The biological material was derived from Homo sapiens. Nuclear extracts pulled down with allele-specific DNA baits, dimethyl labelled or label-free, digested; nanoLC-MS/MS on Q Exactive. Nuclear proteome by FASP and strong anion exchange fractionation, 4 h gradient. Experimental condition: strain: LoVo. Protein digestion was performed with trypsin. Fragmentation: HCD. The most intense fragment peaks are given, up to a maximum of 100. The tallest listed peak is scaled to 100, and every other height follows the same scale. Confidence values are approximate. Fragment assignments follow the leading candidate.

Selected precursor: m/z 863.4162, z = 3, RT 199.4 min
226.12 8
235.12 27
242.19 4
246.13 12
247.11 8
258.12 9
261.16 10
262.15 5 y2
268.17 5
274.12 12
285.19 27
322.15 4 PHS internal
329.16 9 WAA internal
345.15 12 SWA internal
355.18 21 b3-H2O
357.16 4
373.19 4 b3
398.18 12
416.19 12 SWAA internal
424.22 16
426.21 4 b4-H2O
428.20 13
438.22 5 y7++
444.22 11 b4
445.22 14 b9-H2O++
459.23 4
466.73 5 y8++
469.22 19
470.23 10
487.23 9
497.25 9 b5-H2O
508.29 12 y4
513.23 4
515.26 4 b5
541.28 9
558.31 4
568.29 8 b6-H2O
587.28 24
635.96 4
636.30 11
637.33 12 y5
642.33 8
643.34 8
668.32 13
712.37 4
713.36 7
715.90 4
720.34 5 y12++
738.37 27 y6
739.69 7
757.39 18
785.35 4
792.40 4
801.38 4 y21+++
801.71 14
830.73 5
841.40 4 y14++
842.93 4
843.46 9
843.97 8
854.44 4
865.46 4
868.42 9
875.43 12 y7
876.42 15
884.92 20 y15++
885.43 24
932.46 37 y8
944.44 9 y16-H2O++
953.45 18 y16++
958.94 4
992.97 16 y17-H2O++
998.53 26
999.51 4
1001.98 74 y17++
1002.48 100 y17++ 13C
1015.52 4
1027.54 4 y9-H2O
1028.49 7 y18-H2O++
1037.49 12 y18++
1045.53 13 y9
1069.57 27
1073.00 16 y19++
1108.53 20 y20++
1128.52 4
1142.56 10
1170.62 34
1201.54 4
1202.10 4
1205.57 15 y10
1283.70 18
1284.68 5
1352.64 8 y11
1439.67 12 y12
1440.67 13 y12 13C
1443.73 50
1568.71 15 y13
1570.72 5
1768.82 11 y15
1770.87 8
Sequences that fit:
#1 VSWAAAPHSIESFC[Carbamidomethyl]LGHTEFVSR - 99%
PTMs: carbamidomethylation on C14
Mass error: -0.4 ppm
Source protein: tRNA (guanine-N(7)-)-methyltransferase non-catalytic subunit WDR4 (WDR4, P57081)
Protein positions: 171-193
Protein's organism: Homo sapiens
Observed mass: 2587.227 Da
Residues the ladder does not order: V1-S2, F20-V21, S22-R23